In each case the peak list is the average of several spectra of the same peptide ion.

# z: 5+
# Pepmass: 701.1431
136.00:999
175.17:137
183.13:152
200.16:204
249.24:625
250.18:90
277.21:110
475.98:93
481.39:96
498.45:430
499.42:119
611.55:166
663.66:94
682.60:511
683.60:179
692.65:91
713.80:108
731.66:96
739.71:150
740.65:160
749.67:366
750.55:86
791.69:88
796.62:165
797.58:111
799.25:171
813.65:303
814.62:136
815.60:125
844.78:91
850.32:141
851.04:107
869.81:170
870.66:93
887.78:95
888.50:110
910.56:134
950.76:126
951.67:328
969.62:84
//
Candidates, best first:
* YLGM[Oxidation]VNM[Oxidation]IGTHFEENHVATGFGNHMAIPILR (98%)
Molecular formula: C155H237N43O44S3
Calculated monoisotopic mass: 3500.6792 Da
Stretches of unproven order: Y1-L2, G3-I8, G9-H16, A18-T19, G20-N23, P28-L30
Peaks accounted for: 136.00: Y immonium, 249.24: a2, 682.60: y6, 498.45: y4, 749.67: y14^2+, 813.65: y7, 683.60: y6 isotope, 799.25: y15^2+, 611.55: y5, 796.62: y7-NH3, 850.32: y23^3+, 175.17: y1, 814.62: y7 isotope, 950.76: y8, 499.42: y4 isotope, 277.21: b2, 481.39: b4 or y4-NH3, 663.66: y12^2+, 475.98: y8^2+

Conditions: In terms of species, the sample is from Zea mays. Fragmentation was carried out by HCD. MS2 resolution: low (0.5 m/z tolerance).